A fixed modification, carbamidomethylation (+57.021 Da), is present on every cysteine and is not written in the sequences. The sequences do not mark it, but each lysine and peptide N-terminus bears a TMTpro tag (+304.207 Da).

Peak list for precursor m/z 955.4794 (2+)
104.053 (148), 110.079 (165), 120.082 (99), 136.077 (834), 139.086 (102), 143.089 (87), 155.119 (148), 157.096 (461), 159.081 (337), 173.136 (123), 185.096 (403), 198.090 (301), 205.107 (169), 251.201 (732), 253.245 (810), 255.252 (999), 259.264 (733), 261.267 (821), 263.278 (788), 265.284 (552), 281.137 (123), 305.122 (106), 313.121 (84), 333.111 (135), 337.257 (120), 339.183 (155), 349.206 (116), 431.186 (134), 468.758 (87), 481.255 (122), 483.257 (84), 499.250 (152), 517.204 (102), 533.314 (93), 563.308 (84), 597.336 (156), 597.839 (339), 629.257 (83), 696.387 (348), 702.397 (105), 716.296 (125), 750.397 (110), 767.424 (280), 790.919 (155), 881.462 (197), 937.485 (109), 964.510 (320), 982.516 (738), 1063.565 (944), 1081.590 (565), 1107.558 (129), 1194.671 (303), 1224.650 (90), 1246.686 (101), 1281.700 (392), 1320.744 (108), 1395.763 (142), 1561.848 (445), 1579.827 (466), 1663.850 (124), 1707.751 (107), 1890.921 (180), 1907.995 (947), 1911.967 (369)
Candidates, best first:
1) DLYANTVLSGGTTMY (0.99)
Mods: only the fixed ones | Monoisotopic mass: 1908.9464 Da | Error: -1.1 ppm | Explained intensity: 31% | Bonds covered: 9 of 14 | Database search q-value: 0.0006 | Termini: one end was not made by the enzyme | Residues whose order the peaks leave open: D1-Y3, M14-Y15
Annotation:
104.053 148 Imm-M
110.079 165 none
120.082 99 none
136.077 834 Imm-Y
139.086 102 none
143.089 87 none
155.119 148 none
157.096 461 none
159.081 337 none
173.136 123 none
185.096 403 none
198.090 301 none
205.107 169 none
251.201 732 none
253.245 810 none
255.252 999 none
259.264 733 none
261.267 821 none
263.278 788 none
265.284 552 none
281.137 123 none
305.122 106 none
313.121 84 y2
333.111 135 none
337.257 120 none
339.183 155 none
349.206 116 none
431.186 134 none
468.758 87 none
481.255 122 none
483.257 84 none
499.250 152 none
517.204 102 none
533.314 93 none
563.308 84 none
597.336 156 none
597.839 339 none
629.257 83 y6
696.387 348 b3
702.397 105 none
716.296 125 y7
750.397 110 none
767.424 280 b4
790.919 155 none
881.462 197 b5
937.485 109 none
964.510 320 b6-H2O
982.516 738 b6
1063.565 944 b7-H2O
1081.590 565 b7
1107.558 129 none
1194.671 303 b8
1224.650 90 none
1246.686 101 none
1281.700 392 b9
1320.744 108 none
1395.763 142 b11
1561.848 445 none
1579.827 466 b13-H2O
1663.850 124 none
1707.751 107 none
1890.921 180 none
1907.995 947 none
1911.967 369 none

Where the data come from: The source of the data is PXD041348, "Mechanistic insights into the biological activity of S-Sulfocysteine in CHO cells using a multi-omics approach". Sample from Cricetulus griseus. The sample: run type: fraction series; strain: CHO-K1 GS; material: cells; extract: tryptic peptides, high pH reversed-phase fraction; fraction: fraction 2. Digested with trypsin. Spectrometer: timsTOF Pro.